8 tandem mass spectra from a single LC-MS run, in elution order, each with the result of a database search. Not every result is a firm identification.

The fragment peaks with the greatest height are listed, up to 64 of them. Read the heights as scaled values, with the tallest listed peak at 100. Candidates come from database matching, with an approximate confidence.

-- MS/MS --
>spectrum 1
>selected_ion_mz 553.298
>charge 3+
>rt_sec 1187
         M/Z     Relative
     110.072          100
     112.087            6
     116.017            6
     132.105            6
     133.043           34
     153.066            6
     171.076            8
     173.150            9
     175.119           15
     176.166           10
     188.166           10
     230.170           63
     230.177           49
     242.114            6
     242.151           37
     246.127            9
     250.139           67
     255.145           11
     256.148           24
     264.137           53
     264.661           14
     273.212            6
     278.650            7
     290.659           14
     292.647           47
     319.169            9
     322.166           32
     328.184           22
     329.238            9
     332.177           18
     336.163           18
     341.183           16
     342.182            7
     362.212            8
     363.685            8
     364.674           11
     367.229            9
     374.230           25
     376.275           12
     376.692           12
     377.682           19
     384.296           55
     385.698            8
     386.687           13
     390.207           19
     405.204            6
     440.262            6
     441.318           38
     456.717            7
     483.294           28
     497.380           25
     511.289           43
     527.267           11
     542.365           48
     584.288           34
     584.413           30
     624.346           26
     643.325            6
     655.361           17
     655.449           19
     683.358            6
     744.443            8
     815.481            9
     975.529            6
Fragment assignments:
m/z 110.07: immonium H
m/z 230.17: tag ion
m/z 264.14: y4++
m/z 292.65: y5++
m/z 584.29: y5+
m/z 390.21: y3+
m/z 336.16: y6++
m/z 175.12: y1+
m/z 527.27: y4+
m/z 405.20: y7-H2O++
m/z 112.09: immonium R-NH3
m/z 242.11: internal PSG
Leading candidate: (+229.16)-MARPSGRSGHNTR with an M+2 precursor (about even, 40%); else something unlisted (about even, 60%)
Observed mass: 1656.872 Da (M+2 peak)

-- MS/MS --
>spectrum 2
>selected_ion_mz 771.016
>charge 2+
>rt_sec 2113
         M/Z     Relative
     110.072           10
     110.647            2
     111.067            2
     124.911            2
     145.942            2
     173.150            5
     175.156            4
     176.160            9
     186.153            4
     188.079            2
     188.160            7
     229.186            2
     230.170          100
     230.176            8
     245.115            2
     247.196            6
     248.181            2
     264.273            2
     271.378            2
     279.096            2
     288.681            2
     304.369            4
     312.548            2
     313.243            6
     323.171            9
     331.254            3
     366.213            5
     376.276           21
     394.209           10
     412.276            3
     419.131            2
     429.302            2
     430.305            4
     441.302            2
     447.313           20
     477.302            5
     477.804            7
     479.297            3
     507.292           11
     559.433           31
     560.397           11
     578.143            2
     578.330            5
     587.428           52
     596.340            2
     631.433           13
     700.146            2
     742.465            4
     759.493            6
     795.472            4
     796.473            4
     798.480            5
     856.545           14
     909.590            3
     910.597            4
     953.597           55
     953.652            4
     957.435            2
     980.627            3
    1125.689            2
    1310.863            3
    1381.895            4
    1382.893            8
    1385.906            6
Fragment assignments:
m/z 230.17: tag ion
m/z 953.60: y7+
m/z 587.43: b1+
m/z 559.43: a1+
m/z 376.28: y1+
m/z 447.31: y2+
m/z 856.55: y6+
m/z 631.43: y4+
m/z 560.40: y3+
m/z 507.29: internal PPQAL
m/z 394.21: internal PPQA
m/z 323.17: internal PPQ
m/z 477.80: y7++ isotope
m/z 759.49: y5+
m/z 477.30: y7++
m/z 578.33: internal PPQALA
m/z 742.47: y5-NH3+
m/z 910.60: b4+ isotope
m/z 980.63: b5+
m/z 909.59: b4+
m/z 429.30: y2-H2O+
Leading candidate: (+229.16)-K(+229.16)PPQALAK(+229.16) with an M+1 precursor (almost certain, 99%)
Modifications: a TMT 6/10/11-plex tag on the N-terminus, a TMT 6/10/11-plex tag on K1 and a TMT 6/10/11-plex tag on K8 | Backbone bonds with an ion: 7 of 7 | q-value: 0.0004 | Protein: Rhotekin (RTKN, Q9BST9) | Observed mass: 1540.017 Da (M+1 peak) | Order not shown by the fragments: none

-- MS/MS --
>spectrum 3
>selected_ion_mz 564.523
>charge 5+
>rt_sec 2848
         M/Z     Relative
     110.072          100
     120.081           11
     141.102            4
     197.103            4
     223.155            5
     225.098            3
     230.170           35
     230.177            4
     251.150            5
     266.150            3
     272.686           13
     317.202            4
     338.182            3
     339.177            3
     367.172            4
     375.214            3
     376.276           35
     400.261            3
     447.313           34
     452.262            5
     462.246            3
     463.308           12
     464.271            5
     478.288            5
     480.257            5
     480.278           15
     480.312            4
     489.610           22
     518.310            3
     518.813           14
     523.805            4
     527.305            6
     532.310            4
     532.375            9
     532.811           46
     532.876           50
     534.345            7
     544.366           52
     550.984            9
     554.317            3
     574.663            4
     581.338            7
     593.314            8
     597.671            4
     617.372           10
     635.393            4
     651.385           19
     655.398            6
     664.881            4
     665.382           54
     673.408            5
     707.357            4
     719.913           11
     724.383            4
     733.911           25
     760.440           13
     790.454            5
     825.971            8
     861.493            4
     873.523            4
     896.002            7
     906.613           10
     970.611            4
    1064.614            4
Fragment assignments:
m/z 110.07: immonium H
m/z 665.38: b8++
m/z 544.37: y3+
m/z 532.81: b5++
m/z 376.28: y1+
m/z 230.17: tag ion
m/z 447.31: y2+
m/z 733.91: b9++
m/z 489.61: b9+++
m/z 760.44: y5+
m/z 272.69: y3++
m/z 120.08: immonium F
m/z 550.98: b11+++
m/z 825.97: b11++
m/z 593.31: b3+
m/z 896.00: b13-H2O++
m/z 581.34: b6++
m/z 655.40: y4-H2O+
m/z 527.31: b10+++
m/z 223.16: internal HI-CO
m/z 251.15: internal HI
m/z 464.27: b2+
m/z 790.45: b10++
m/z 673.41: y4+
m/z 523.81: b5-H2O++
m/z 197.10: internal SH-CO
m/z 861.49: b12++
m/z 317.20: b1+
m/z 574.66: b12+++
m/z 1064.61: b5+
m/z 873.52: y6+
m/z 367.17: internal AASH
m/z 707.36: b4+
m/z 266.15: internal PPA
m/z 225.10: internal SH
m/z 338.18: internal SHL
Leading candidate: (+229.16)-SFENK(+229.16)PPAHIAASHLSEPAK(+229.16) (almost certain, 99%)
Modifications: a TMT 6/10/11-plex tag on the N-terminus, a TMT 6/10/11-plex tag on K5 and a TMT 6/10/11-plex tag on K20 | Backbone bonds with an ion: 17 of 19 | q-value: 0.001 | Protein: Tight junction protein 1 (TJP1, Q07157) | Observed mass: 2817.579 Da | Order not shown by the fragments: P7-A8, S13-H14

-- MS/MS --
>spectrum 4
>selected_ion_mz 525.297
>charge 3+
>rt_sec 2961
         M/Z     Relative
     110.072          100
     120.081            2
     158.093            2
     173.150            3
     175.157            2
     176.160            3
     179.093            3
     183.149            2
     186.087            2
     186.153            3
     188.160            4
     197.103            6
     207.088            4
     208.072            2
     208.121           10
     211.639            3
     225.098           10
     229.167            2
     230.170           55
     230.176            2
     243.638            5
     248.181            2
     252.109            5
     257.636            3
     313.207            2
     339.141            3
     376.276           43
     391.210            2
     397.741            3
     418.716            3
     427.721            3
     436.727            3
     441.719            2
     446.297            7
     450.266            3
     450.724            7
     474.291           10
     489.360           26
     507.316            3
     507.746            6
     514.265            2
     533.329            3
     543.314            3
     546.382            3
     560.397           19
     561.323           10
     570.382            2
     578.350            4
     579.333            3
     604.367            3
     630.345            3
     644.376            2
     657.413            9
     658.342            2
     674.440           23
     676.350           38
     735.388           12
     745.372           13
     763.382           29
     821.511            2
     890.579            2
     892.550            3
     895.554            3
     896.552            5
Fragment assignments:
m/z 110.07: immonium H
m/z 230.17: tag ion
m/z 376.28: y1+
m/z 676.35: b4+
m/z 763.38: b5+
m/z 489.36: y2+
m/z 674.44: y4+
m/z 560.40: y3+
m/z 745.37: b5-H2O+
m/z 735.39: a5+
m/z 225.10: internal SH
m/z 474.29: b2+
m/z 561.32: b3+
m/z 657.41: y4-NH3+
m/z 446.30: a2+
m/z 450.72: b6++
m/z 507.75: b7++
m/z 197.10: internal SH-CO
m/z 252.11: internal HN
m/z 207.09: internal SH-H2O
m/z 533.33: a3+
m/z 339.14: internal SHN
m/z 543.31: b3-H2O+
m/z 397.74: y5-NH3++
m/z 158.09: internal NA-CO
m/z 120.08: immonium F
m/z 186.09: internal NA
m/z 441.72: b6-H2O++
m/z 658.34: b4-H2O+
Leading candidate: (+229.16)-PFSN(+0.98)SHNALK(+229.16) (almost certain, 99%)
Modifications: a TMT 6/10/11-plex tag on the N-terminus, deamidation on N4 and a TMT 6/10/11-plex tag on K10 | Backbone bonds with an ion: 8 of 9 | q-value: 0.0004 | Protein: Creatine kinase B-type (CKB, P12277) | Observed mass: 1572.869 Da | Order not shown by the fragments: P1-F2

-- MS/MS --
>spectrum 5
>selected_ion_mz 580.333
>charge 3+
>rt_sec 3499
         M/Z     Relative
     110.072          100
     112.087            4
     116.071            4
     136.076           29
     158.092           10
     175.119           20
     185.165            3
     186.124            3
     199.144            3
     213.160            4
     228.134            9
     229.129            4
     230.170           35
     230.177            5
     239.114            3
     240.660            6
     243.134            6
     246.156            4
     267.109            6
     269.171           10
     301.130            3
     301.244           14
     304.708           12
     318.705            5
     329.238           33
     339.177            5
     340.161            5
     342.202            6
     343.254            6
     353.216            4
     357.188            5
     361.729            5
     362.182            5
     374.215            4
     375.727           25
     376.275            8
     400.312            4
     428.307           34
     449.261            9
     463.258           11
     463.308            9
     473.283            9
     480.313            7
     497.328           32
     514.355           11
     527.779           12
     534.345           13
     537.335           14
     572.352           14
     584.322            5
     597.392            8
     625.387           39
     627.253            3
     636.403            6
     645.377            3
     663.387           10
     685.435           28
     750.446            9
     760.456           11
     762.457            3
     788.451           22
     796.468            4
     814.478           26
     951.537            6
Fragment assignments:
m/z 110.07: immonium H
m/z 625.39: b4+
m/z 230.17: tag ion
m/z 428.31: b2+
m/z 329.24: b1+
m/z 497.33: b3+
m/z 136.08: immonium Y
m/z 685.44: y6+
m/z 814.48: y7+
m/z 788.45: b5+
m/z 175.12: y1+
m/z 572.35: y5+
m/z 301.24: a1+
m/z 527.78: b7++
m/z 463.26: b6++
m/z 760.46: a5+
m/z 158.09: y1-NH3+
m/z 473.28: y4+
m/z 228.13: internal VQ
m/z 597.39: a4+
m/z 267.11: internal HE
m/z 243.13: internal EL
m/z 951.54: y8+
m/z 342.20: internal ELV
m/z 357.19: y3-NH3+
m/z 584.32: b8++
m/z 400.31: a2+
m/z 112.09: immonium R-NH3
m/z 374.22: y3+
m/z 796.47: y7-H2O+
m/z 229.13: y2-NH3+
m/z 213.16: internal LV
m/z 246.16: y2+
m/z 239.11: internal HE-CO
m/z 301.13: internal YH
m/z 185.17: internal LV-CO
m/z 199.14: internal VV
Leading candidate: (+229.16)-VVS(-18.01)QYHELVVQAR (highly likely, 90%)
Modifications: a TMT 6/10/11-plex tag on the N-terminus and dehydration on S3 | Backbone bonds with an ion: 12 of 12 | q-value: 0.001 | Protein: MICOS complex subunit MIC60 (IMMT, Q16891) | Observed mass: 1737.977 Da | Order not shown by the fragments: none

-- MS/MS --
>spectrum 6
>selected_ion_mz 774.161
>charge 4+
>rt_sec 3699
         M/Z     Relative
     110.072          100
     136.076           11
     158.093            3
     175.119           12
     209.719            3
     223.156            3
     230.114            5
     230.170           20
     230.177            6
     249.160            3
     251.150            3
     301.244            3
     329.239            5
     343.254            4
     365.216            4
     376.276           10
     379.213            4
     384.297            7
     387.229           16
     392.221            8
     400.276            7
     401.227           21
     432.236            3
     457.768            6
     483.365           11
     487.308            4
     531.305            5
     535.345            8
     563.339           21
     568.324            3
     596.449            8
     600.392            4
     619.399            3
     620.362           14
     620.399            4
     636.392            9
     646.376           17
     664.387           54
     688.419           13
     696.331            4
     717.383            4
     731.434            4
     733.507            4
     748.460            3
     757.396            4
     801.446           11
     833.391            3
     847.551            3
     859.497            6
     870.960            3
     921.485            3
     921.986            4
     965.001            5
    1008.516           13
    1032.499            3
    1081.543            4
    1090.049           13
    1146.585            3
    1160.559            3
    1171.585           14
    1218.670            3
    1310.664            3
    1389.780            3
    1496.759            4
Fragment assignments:
m/z 110.07: immonium H
m/z 664.39: b4+
m/z 563.34: b3+
m/z 401.23: b5++
m/z 230.17: tag ion
m/z 646.38: b4-H2O+
m/z 1171.59: y9+
m/z 1090.05: y18++
m/z 1008.52: y17++
m/z 175.12: y1+
m/z 136.08: immonium Y
m/z 801.45: b5+
m/z 636.39: a4+
m/z 535.35: a3+
m/z 392.22: b5-H2O++
m/z 400.28: b2+
m/z 457.77: b6++
m/z 230.11: internal TQ
m/z 965.00: y16++
m/z 1496.76: y12-NH3+
m/z 343.25: b1+
m/z 921.99: y15++ isotope
m/z 696.33: y5+
m/z 757.40: y12++
m/z 1081.54: y18-NH3++
m/z 833.39: y6+
m/z 921.49: y15++
m/z 1146.59: y19++
m/z 870.96: y14++
m/z 251.15: internal HL
m/z 223.16: internal HL-CO
m/z 1310.66: y10-NH3+
m/z 158.09: y1-NH3+
Leading candidate: (+229.16)-LGYTHLYSSTQVSVRPLQHTQYER with an M+1 precursor (almost certain, 99%)
Modifications: a TMT 6/10/11-plex tag on the N-terminus | Backbone bonds with an ion: 15 of 23 | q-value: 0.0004 | Protein: Dolichyl-diphosphooligosaccharide--protein glycosyltransferase 48 kDa subunit (DDOST, P39656) | Observed mass: 3092.615 Da (M+1 peak) | Order not shown by the fragments: Q11-V12, S13-R15, P16-Q18, T20-E23

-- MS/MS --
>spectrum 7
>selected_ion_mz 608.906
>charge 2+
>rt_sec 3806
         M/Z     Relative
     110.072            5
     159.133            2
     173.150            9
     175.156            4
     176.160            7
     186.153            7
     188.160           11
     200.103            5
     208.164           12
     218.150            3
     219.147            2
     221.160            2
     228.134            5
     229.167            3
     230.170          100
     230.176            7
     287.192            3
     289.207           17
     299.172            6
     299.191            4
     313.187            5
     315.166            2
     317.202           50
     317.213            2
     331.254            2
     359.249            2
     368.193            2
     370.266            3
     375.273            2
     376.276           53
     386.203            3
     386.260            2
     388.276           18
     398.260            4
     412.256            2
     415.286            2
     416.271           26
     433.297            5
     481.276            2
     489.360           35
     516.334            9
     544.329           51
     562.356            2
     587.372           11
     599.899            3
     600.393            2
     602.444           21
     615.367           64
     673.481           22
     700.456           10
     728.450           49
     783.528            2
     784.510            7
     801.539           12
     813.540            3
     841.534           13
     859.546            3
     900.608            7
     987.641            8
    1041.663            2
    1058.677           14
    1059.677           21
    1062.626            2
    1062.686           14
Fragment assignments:
m/z 230.17: tag ion
m/z 615.37: b4+
m/z 376.28: y1+
m/z 544.33: b3+
m/z 317.20: b1+
m/z 728.45: b5+
m/z 489.36: y2+
m/z 416.27: b2+
m/z 673.48: y4+
m/z 602.44: y3+
m/z 388.28: a2+
m/z 289.21: a1+
m/z 841.53: b6+
m/z 801.54: y5+
m/z 587.37: a4+
m/z 700.46: a5+
m/z 516.33: a3+
m/z 900.61: y6+
m/z 784.51: y5-NH3+
m/z 299.17: internal VQA
m/z 313.19: internal QAL
m/z 228.13: internal VQ
m/z 200.10: internal QA
m/z 398.26: b2-H2O+
m/z 813.54: a6+
m/z 599.90: prec-H2O++
m/z 412.26: internal VQAL
m/z 359.25: y1-NH3+
m/z 600.39: prec-NH3++
Leading candidate: (+229.16)-SVQALIK(+229.16) (almost certain, 99%)
Modifications: a TMT 6/10/11-plex tag on the N-terminus and a TMT 6/10/11-plex tag on K7 | Backbone bonds with an ion: 6 of 6 | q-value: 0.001 | Protein: Syntaxin-binding protein 2 (STXBP2, Q15833) | Observed mass: 1215.797 Da | Order not shown by the fragments: none

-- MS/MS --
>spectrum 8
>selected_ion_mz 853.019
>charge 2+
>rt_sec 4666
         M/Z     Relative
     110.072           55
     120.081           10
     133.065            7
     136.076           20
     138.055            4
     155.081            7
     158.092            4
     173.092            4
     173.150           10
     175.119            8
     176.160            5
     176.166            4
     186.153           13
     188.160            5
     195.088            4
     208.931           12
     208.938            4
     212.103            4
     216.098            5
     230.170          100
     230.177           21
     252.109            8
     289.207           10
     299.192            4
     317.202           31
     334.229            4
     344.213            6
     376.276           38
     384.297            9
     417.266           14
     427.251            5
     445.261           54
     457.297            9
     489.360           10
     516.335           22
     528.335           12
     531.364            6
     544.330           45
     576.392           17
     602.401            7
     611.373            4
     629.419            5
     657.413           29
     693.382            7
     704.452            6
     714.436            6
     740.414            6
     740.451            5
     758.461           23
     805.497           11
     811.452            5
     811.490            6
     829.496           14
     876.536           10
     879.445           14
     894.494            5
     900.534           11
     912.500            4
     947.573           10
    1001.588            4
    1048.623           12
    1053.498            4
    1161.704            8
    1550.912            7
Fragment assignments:
m/z 230.17: tag ion
m/z 445.26: b2+
m/z 544.33: b3+
m/z 376.28: y1+
m/z 317.20: b1+
m/z 657.41: b4+
m/z 758.46: b5+
m/z 516.34: a3+
m/z 576.39: y3+
m/z 417.27: a2+
m/z 829.50: b6+
m/z 1048.62: y8+
m/z 805.50: y5+
m/z 900.53: b7+
m/z 947.57: y7+
m/z 876.54: y6+
m/z 289.21: a1+
m/z 489.36: y2+
m/z 1161.70: y9+
m/z 155.08: internal TA-H2O
m/z 704.45: y4+
m/z 811.49: b6-H2O+
m/z 740.45: b5-H2O+
m/z 629.42: a4+
m/z 427.25: b2-H2O+
m/z 216.10: internal QS
m/z 1001.59: b8+
m/z 173.09: internal TA
Leading candidate: (+229.16)-SQVLTAATQSLK(+229.16) (almost certain, 99%)
Modifications: a TMT 6/10/11-plex tag on the N-terminus and a TMT 6/10/11-plex tag on K12 | Backbone bonds with an ion: 11 of 11 | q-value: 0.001 | Protein: RRP12-like protein (RRP12, Q5JTH9) | Observed mass: 1704.023 Da | Order not shown by the fragments: none

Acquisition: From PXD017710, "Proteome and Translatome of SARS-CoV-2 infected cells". The origin of the sample is Homo sapiens. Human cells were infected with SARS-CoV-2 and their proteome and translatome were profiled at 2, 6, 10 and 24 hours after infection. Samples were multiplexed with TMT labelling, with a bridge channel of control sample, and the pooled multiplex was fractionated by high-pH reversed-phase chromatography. The sample: run type: fraction series; material: cells; fraction: 7. Protease for the digest: trypsin. Tandem mass spectra were obtained on Q Exactive HF by means of HCD fragmentation.